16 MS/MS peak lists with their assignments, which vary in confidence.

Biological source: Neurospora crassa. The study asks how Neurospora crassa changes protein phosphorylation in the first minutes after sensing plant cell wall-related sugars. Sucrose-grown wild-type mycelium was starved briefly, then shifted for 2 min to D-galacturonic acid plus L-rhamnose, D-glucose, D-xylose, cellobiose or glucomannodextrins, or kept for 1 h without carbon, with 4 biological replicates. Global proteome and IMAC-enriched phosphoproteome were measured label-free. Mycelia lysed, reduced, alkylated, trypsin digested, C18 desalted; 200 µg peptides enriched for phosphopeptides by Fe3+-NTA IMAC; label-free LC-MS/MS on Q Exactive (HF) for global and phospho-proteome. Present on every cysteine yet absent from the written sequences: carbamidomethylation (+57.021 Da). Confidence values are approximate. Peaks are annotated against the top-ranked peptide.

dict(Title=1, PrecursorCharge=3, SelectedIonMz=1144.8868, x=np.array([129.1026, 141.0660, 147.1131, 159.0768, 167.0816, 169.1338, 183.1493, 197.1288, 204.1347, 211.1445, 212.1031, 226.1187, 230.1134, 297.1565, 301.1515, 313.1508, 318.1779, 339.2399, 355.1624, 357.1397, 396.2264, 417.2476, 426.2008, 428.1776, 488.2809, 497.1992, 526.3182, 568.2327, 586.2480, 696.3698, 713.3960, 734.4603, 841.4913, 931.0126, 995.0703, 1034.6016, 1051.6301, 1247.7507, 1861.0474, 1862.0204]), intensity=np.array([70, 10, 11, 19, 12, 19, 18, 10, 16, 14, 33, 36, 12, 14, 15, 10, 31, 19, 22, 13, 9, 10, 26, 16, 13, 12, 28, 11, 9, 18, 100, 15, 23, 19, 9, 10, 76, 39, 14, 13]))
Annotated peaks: none
Top candidate: unassigned

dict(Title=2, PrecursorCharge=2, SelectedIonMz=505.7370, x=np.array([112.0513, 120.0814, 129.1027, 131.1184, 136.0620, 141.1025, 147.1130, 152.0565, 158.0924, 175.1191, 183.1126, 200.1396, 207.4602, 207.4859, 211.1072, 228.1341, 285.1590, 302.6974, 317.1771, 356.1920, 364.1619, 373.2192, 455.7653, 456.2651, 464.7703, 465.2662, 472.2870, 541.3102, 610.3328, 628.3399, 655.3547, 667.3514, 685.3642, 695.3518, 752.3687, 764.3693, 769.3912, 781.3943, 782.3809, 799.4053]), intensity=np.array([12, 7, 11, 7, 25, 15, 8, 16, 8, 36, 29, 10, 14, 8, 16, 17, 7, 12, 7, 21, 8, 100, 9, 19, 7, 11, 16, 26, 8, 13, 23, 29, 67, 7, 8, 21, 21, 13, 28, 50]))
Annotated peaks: [(175.1191, "y1"), (373.2192, "y3"), (472.2870, "y4"), (228.1341, "b2"), (285.1590, "b3"), (158.0924, "y1-NH3"), (356.1920, "y3-NH3"), (541.3102, "y5-H3PO4"), (628.3399, "y6-H3PO4"), (685.3642, "y7-H3PO4"), (799.4053, "y8-H3PO4"), (211.1072, "b2-NH3"), (200.1396, "a2")]
Top candidate: INGSS[Phospho]VPTR (likely, 80%); INGS[Phospho]SVPTR (long shot, 15%)
The site of the modification is ambiguous.

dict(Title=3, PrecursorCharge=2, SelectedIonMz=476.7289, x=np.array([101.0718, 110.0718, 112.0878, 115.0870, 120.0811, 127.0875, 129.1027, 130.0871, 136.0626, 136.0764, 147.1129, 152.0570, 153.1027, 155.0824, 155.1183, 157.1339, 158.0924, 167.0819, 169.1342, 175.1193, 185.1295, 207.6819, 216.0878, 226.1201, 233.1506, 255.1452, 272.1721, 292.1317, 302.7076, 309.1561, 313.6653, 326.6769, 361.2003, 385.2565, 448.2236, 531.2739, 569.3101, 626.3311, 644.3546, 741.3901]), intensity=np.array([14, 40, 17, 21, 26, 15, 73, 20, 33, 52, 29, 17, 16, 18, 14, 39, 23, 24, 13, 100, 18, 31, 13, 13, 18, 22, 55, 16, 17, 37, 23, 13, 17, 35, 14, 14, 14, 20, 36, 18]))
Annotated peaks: [(175.1193, "y1"), (272.1721, "y2"), (385.2565, "y3"), (185.1295, "b2"), (158.0924, "y1-NH3"), (255.1452, "y2-NH3"), (569.3101, "y5-H3PO4"), (741.3901, "y7-H3PO4"), (157.1339, "a2"), (112.0878, "imm R-NH3")]
Top candidate: IATS[Phospho]DIPR (very likely, 90%); IAT[Phospho]SDIPR (long shot, 10%)
The site of the modification is ambiguous.
Calculated monoisotopic mass: 951.4427 Da
Precursor error: +0.6 ppm
Share of listed intensity explained: 32%

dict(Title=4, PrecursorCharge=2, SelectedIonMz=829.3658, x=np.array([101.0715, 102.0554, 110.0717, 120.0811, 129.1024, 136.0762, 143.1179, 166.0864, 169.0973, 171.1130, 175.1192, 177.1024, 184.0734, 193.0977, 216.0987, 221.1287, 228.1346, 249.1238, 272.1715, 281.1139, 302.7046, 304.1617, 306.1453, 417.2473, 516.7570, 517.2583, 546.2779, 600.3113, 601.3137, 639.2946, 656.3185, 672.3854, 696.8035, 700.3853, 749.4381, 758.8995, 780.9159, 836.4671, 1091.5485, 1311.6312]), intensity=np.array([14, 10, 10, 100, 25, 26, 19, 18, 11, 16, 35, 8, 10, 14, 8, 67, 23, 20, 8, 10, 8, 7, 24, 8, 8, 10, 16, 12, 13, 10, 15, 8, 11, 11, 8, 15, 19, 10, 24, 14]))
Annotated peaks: [(175.1192, "y1"), (304.1617, "y2"), (417.2473, "y3"), (749.4381, "y6"), (836.4671, "y7"), (249.1238, "b2"), (306.1453, "b3"), (1091.5485, "y10-H3PO4"), (546.2779, "y10-H3PO4(2+)"), (1311.6312, "y12-H3PO4"), (656.3185, "y12-H3PO4(2+)"), (221.1287, "a2"), (102.0554, "imm E"), (120.0811, "imm F"), (136.0762, "imm Y")]
Top candidate: TFGYGS[Phospho]ESGFKLER (very likely, 95%)
Calculated monoisotopic mass: 1656.7185 Da
Precursor error: -0.9 ppm
Share of listed intensity explained: 55%

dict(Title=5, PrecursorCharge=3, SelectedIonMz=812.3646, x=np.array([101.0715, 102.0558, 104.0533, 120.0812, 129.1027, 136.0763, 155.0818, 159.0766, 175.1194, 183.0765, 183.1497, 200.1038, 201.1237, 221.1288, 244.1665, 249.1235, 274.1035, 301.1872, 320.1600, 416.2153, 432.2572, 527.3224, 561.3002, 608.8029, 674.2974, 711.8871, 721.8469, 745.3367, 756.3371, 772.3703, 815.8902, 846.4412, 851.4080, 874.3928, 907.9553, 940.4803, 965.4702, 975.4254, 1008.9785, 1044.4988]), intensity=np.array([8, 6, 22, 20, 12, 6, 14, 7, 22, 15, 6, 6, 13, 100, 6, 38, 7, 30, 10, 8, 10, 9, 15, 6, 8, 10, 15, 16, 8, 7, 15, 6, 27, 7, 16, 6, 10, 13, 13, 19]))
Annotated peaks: none
Top candidate: unassigned

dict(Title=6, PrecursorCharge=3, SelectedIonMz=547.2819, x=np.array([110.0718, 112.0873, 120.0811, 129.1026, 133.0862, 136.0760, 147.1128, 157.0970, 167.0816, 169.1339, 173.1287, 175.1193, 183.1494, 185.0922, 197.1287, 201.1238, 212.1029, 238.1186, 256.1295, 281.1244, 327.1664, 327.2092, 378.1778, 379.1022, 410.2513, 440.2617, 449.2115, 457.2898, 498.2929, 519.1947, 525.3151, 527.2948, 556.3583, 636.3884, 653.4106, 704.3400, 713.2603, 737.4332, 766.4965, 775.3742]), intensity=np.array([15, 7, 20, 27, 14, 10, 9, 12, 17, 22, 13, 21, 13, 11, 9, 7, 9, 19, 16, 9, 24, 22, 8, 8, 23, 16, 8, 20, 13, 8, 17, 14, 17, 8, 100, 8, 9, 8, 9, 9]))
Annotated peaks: none
Top candidate: unassigned

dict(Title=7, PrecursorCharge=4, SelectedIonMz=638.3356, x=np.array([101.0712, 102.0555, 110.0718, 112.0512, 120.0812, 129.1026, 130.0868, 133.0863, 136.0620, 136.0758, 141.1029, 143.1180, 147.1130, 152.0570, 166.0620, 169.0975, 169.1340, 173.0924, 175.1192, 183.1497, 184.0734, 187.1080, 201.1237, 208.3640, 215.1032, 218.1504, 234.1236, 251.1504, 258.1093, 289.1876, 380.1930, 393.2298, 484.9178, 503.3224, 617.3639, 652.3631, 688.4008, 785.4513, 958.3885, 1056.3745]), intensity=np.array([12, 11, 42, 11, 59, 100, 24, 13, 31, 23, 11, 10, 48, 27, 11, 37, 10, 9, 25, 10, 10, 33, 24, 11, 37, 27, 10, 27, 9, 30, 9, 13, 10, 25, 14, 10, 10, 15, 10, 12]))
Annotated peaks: none
Top candidate: not identified

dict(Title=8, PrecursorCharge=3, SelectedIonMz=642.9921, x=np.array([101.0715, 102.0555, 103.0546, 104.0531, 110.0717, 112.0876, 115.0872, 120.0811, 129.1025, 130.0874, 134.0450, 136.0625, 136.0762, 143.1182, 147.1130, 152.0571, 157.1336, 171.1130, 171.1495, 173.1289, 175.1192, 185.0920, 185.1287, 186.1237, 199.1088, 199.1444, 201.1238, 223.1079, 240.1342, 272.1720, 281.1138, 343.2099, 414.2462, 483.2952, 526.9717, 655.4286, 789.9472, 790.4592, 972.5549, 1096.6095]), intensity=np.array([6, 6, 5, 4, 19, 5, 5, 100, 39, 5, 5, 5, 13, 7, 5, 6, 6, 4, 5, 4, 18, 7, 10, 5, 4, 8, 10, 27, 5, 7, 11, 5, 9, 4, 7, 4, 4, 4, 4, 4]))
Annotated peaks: none
Top candidate: unknown

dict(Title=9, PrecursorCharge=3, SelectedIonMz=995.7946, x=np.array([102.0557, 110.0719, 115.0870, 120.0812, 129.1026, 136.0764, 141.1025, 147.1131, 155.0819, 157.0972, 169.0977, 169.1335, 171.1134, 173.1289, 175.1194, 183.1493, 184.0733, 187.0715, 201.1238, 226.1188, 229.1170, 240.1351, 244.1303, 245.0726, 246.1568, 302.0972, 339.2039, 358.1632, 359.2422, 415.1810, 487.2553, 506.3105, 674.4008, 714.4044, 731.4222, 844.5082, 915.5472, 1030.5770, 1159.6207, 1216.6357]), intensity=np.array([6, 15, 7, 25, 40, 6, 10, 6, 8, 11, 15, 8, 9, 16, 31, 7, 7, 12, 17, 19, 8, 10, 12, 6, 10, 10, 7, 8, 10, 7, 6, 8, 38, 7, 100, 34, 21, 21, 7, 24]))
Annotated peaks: [(175.1194, "y1"), (246.1568, "y2"), (359.2422, "y3"), (506.3105, "y4"), (674.4008, "y6"), (731.4222, "y7"), (844.5082, "y8"), (915.5472, "y9"), (1030.5770, "y10"), (1159.6207, "y11"), (1216.6357, "y12"), (157.0972, "b2"), (244.1303, "b3"), (226.1188, "b3-H2O"), (339.2039, "b4-H2O"), (129.1026, "a2"), (141.1025, "PA-CO internal"), (155.0819, "GP internal"), (169.0977, "PA internal"), (171.1134, "IG internal"), (173.1289, "SI-CO internal"), (187.0715, "GE internal"), (201.1238, "SI internal"), (229.1170, "DL internal"), (302.0972, "GED internal"), (358.1632, "LED internal"), (415.1810, "EDLG internal"), (102.0557, "imm E"), (120.0812, "imm F")]
Top candidate: GVSIGDRS[Phospho]SMDNLEDLGEDALGPAFLAR (toss-up, 40%); GVSIGDRSS[Phospho]MDNLEDLGEDALGPAFLAR (toss-up, 40%); GVS[Phospho]IGDRSSMDNLEDLGEDALGPAFLAR (long shot, 10%)
The site of the modification is ambiguous.

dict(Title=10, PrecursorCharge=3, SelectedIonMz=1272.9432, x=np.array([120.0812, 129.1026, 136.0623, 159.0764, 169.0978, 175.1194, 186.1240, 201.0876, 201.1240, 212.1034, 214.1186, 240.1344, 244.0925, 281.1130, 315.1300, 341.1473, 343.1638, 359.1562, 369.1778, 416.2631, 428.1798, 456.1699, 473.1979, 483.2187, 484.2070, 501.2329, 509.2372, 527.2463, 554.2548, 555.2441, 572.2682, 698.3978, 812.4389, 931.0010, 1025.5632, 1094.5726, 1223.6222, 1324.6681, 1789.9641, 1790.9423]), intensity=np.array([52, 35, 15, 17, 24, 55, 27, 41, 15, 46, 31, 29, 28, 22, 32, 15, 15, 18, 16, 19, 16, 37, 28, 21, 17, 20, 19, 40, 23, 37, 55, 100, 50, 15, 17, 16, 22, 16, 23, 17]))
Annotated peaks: none
Top candidate: none found

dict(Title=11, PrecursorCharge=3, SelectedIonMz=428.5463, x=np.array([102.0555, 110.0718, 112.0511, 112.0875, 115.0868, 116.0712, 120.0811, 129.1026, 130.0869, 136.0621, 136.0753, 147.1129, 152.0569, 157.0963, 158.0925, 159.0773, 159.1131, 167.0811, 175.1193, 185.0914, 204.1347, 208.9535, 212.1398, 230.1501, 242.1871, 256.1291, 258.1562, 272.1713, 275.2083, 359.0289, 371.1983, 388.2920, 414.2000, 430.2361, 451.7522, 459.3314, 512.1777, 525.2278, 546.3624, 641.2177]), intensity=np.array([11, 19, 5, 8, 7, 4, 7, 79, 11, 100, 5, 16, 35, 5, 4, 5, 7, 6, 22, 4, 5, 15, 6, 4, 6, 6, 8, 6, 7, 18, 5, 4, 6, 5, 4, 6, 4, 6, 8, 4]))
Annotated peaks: none
Top candidate: unidentified

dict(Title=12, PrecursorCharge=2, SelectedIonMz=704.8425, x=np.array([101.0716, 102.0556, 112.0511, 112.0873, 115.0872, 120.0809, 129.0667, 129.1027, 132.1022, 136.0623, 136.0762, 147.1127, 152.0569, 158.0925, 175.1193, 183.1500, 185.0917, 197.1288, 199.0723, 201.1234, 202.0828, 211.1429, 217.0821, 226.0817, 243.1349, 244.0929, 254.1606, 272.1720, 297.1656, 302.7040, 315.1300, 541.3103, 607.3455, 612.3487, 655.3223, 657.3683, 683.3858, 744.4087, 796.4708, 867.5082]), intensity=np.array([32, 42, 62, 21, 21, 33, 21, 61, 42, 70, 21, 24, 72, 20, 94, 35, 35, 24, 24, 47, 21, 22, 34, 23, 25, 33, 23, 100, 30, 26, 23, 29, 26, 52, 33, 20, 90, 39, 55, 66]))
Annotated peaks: [(175.1193, "y1"), (272.1720, "y2"), (201.1234, "b2"), (158.0925, "y1-NH3"), (254.1606, "y2-H2O"), (541.3103, "y5-H3PO4"), (612.3487, "y6-H3PO4"), (683.3858, "y7-H3PO4"), (796.4708, "y8-H3PO4"), (867.5082, "y9-H3PO4"), (297.1656, "b3-H2O"), (315.1300, "NEA internal"), (102.0556, "imm E"), (112.0873, "imm R-NH3")]
Top candidate: LSNEALAASLS[Phospho]PR (likely, 75%); LSNEALAAS[Phospho]LSPR (long shot, 20%)
The site of the modification is ambiguous.

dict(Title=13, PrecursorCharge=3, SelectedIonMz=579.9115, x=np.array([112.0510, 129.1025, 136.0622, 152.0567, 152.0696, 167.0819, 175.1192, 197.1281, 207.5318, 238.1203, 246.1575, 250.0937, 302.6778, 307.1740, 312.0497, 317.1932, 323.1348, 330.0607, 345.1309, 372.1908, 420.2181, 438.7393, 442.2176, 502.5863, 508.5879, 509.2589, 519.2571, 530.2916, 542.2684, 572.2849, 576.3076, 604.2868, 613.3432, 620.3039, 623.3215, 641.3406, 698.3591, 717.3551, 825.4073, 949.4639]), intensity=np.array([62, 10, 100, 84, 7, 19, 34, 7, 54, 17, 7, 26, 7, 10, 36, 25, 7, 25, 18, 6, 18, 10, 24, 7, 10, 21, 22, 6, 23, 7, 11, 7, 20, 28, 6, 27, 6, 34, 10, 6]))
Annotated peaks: [(175.1192, "y1"), (246.1575, "y2"), (317.1932, "y3"), (519.2571, "y5"), (620.3039, "y6"), (717.3551, "y7"), (542.2684, "b6-H3PO4"), (641.3406, "b7-H3PO4")]
Top candidate: S[Phospho]ASRASVTT[Phospho]PTSDAAR (long shot, 30%); SASRAS[Phospho]VTT[Phospho]PTSDAAR (long shot, 25%); SAS[Phospho]RASVTT[Phospho]PTSDAAR (long shot, 20%); S[Phospho]ASRASVT[Phospho]TPTSDAAR (long shot, 10%)
The site of the modification is ambiguous.

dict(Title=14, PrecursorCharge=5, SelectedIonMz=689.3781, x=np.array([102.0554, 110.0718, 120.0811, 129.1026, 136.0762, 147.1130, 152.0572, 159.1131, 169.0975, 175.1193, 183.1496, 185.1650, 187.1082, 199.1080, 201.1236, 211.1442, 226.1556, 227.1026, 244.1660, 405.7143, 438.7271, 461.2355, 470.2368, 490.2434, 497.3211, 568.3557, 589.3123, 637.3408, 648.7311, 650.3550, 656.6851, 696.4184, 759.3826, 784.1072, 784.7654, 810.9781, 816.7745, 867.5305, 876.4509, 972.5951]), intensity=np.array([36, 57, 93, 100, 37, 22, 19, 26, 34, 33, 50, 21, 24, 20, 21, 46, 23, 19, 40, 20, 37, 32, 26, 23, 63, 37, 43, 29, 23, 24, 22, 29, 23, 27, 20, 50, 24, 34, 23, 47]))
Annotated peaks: none
Top candidate: no reliable match

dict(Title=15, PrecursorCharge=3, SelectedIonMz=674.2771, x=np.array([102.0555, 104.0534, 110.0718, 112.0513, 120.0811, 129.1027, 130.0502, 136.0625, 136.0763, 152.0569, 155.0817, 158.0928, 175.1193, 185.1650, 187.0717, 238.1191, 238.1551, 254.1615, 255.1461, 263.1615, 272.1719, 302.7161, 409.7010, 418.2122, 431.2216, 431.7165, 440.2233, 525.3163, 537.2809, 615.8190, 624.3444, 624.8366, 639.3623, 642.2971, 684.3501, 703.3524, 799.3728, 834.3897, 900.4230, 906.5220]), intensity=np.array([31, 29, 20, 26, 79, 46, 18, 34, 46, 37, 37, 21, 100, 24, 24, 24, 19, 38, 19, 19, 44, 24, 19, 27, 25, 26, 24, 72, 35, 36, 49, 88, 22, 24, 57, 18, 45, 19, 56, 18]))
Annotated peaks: none
Top candidate: none found

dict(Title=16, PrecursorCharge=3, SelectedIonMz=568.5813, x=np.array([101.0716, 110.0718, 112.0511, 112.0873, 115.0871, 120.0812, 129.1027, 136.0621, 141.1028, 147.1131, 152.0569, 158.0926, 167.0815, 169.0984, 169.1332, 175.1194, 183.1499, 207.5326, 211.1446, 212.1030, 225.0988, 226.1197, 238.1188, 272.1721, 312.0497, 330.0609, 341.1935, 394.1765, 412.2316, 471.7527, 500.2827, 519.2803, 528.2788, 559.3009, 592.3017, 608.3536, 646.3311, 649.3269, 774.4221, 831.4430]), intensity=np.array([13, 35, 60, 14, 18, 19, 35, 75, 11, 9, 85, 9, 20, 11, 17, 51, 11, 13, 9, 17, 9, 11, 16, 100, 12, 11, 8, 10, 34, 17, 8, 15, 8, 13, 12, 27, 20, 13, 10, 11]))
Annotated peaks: none
Top candidate: unknown